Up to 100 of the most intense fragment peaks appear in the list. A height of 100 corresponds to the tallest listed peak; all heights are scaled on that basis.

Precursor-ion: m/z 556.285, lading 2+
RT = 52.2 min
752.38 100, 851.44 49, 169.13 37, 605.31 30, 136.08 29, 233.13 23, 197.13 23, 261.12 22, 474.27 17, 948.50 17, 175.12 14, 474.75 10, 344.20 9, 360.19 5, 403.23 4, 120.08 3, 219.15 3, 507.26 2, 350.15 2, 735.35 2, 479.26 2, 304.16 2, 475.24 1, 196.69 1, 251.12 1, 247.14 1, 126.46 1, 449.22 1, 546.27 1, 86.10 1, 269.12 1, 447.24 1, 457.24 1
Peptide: YPVFMAVER
Chance of being right: 99%
Modifications: none; Formula: C52H78N12O13S; Bonds covered: 8 of 8; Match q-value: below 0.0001; Taxon: Sordaria macrospora; Precursor neutral mass: 1110.555 Da
Labelled peaks:
y1	175.12
y2	304.16
y3	403.23
y4	474.27
y5	605.31
y6	752.38
y7	851.44
y8	948.50
y8(2+)	474.75
b2	261.12
b3	360.19
b4	507.26
y4-17	457.24
y6-17	735.35
a2	233.13
a4	479.26
internal PV-28	169.13
internal PV	197.13
internal VF-28	219.15
internal VF	247.14
internal PVF	344.20
internal FMA	350.15
internal VFMA	449.22
internal PVFMA	546.27
F immonium	120.08
Y immonium	136.08

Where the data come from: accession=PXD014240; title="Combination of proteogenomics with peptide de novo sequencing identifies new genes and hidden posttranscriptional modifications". Sample source (organism): Sordaria macrospora. The sample: strain: R19027 (wild type); genotype: wild type; genome: PRJNA391581; material: mycelium; time: 7 days; medium: BMM liquid medium; method: trypsin digestion, pH 8. The proteins were cleaved with trypsin.